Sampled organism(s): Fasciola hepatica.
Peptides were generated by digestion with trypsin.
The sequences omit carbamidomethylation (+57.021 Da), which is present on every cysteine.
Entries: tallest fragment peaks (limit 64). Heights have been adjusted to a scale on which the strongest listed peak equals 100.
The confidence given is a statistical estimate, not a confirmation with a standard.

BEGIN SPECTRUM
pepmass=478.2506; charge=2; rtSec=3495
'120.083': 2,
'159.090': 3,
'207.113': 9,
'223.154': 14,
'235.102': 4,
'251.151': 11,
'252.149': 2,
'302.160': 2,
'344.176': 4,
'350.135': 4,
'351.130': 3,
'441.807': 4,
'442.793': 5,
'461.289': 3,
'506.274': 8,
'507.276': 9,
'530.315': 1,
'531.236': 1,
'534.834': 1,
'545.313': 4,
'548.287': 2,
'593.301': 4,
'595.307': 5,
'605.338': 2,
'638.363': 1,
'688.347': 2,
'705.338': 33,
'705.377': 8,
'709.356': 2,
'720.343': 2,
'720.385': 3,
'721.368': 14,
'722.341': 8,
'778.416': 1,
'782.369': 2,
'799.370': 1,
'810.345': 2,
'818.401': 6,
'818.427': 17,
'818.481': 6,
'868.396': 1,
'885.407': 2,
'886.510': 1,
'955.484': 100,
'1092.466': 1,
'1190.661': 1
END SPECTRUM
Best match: HICLAWR - probable
Mods: only the fixed ones | Calculated mass: 954.4858 Da | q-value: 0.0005 | Precursor neutral mass: 954.487 Da
Peak labels:
- 545.31: y4
- 705.34: y5
- 818.43: y6
- 251.15: b2
- 595.31: b5
- 344.18: y2-NH3
- 223.15: a2
- 955.48: parent
- 531.24: internal-CLAW
- 159.09: Imm-W